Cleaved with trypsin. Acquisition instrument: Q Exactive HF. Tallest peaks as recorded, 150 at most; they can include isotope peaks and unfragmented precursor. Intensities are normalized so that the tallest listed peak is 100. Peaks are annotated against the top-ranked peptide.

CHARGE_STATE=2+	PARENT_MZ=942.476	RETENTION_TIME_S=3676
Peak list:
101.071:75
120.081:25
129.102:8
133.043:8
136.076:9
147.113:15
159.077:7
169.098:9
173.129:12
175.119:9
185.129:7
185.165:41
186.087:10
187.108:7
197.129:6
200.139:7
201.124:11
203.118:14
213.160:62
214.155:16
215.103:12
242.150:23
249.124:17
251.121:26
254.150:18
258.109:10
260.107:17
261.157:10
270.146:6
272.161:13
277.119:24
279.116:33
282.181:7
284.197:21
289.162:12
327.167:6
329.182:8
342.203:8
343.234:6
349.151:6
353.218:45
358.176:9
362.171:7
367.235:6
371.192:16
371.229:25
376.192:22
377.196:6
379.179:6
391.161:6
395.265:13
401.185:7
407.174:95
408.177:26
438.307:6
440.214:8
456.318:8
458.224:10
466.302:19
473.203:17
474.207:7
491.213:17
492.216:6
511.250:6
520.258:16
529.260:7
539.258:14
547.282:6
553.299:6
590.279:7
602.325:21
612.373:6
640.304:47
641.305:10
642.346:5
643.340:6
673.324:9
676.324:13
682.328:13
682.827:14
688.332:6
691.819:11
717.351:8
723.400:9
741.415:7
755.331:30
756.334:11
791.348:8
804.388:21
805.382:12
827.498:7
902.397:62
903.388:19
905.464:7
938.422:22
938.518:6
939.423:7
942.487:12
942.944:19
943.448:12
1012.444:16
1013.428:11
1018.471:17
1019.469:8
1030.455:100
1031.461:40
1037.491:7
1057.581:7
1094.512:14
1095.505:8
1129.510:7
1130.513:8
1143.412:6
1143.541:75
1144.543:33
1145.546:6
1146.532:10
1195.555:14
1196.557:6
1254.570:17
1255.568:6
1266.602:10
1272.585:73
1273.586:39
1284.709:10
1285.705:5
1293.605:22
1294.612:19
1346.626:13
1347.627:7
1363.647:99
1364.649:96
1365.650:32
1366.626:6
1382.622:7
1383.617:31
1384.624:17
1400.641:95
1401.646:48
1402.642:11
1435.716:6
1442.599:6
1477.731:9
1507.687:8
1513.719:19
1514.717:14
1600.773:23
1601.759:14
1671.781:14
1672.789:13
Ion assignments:
y1	175.12
y3	289.16
y4	376.19
y5	539.26
y6	640.30
y7	755.33
y8	902.40
y9	1030.46
y10	1143.54
y11	1272.59
y12	1400.64
y13	1513.72
y14	1600.77
y15	1671.78
b2	213.16
b3	284.20
b4	371.23
b6	612.37
b7	741.42
y9-H2O	1012.44
y9-NH3	1013.43
y11-H2O	1254.57
y12-H2O	1382.62
y12-NH3	1383.62
y12-H2O^2+	691.82
b4-H2O	353.22
b5-H2O	466.30
b7-H2O	723.40
a2	185.17
a4	343.23
AS internal	159.08
SI-CO internal	173.13
LA internal	185.13
SI internal	201.12
IQ-CO internal	214.16
IQ internal	242.15
LAS-H2O internal	254.15
QE internal	258.11
LAS internal	272.16
SIQ internal	329.18
IQE internal	371.19
QFD internal	391.16
SIQE internal	458.22
Imm-Q	101.07
Imm-F	120.08
Imm-Y	136.08
y4 iso1	377.20
y6 iso1	641.31
y7 iso1	756.33
y9 iso1	1031.46
y10 iso1	1144.54
y10 iso2	1145.55
y11-H2O iso1	1255.57
y11 iso1	1273.59
y12-NH3 iso1	1384.62
y12 iso1	1401.65
y12 iso2	1402.64
y13 iso1	1514.72
y15 iso1	1672.79
Best candidate: VLASIQEIQFDTYSGGR
Estimated confidence: 0.99
Modified residues: none
Chemical formula: C83H130N22O28
Cleavages seen: 14 of 16
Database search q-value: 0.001